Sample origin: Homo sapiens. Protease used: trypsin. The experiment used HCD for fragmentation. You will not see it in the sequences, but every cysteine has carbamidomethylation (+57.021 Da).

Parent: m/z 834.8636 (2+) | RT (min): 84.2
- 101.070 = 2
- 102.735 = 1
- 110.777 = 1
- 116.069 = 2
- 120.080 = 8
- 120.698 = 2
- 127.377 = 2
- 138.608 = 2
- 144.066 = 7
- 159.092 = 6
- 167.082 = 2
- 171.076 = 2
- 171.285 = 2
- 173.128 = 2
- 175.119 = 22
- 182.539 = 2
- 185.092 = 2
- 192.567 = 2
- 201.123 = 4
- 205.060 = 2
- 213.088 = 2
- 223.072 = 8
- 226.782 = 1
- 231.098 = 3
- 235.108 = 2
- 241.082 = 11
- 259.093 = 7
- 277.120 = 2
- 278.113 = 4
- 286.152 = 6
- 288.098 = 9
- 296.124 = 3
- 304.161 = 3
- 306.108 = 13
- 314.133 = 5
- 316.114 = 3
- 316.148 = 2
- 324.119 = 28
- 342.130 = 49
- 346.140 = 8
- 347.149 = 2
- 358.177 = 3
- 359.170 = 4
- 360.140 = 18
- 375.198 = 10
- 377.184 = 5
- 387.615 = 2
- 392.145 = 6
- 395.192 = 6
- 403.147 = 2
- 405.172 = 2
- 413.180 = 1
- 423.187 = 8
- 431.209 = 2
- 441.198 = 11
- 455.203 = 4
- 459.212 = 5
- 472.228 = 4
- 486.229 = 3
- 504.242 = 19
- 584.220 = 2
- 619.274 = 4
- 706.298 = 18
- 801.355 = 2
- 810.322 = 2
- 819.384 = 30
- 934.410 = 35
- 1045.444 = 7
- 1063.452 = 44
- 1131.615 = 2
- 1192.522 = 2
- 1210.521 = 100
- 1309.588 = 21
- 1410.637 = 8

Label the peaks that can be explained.
120.080 -> imm. F | 144.066 -> a1 | 173.128 -> TV-CO internal | 175.119 -> y1 | 201.123 -> TV internal | 231.098 -> a2 | 241.082 -> b2-H2O | 259.093 -> b2 | 277.120 -> FE internal | 286.152 -> y2-H2O | 304.161 -> y2 | 316.114 -> DEA internal | 316.148 -> DLS internal | 342.130 -> b3-H2O | 360.140 -> b3 | 375.198 -> y3 | 392.145 -> FED internal | 403.147 -> SDEA internal | 441.198 -> b4-H2O | 459.212 -> b4 | 486.229 -> y4-H2O | 504.242 -> y4 | 619.274 -> y5 | 706.298 -> y6 | 819.384 -> y7 | 934.410 -> y8 | 1045.444 -> y9-H2O | 1063.452 -> y9 | 1210.521 -> y10 | 1309.588 -> y11 | 1410.637 -> y12

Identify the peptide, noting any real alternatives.
[+42.0106]-ESTVFEDLSDEAER (confidence 99%)

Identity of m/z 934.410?
That peak, m/z 934.410, is y8: the last 8 residues (DLSDEAER), charge 1+.